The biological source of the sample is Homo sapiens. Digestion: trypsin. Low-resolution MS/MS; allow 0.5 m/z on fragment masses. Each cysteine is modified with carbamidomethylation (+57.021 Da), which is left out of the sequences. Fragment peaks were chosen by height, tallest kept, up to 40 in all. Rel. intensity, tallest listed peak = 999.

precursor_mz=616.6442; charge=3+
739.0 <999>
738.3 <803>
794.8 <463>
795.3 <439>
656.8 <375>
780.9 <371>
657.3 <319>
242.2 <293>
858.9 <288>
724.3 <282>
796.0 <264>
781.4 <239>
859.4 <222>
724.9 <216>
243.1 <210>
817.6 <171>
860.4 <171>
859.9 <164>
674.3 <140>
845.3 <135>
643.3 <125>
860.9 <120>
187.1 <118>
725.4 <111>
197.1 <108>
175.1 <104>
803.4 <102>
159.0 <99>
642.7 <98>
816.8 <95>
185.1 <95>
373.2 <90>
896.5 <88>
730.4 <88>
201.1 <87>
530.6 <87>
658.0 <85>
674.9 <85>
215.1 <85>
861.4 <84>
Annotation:
816.8: y13++
187.1: b3++ +ESR
656.8: b11++
794.8: b13++ +YL
858.9: b14++ +Q
242.2: y2-H2O
373.2: y3 or b3
738.3: y6 or b12++
Call: ESRPHSRPYMAYLQI (confident)
PTMs: none | Elemental formula: C82H126N24O23S | Calculated mass: 1846.9148 Da | Precursor mass error: -2.2 ppm | Matched intensity: 30% | Bond coverage: 5 of 14 | Specificity: one end was not made by the enzyme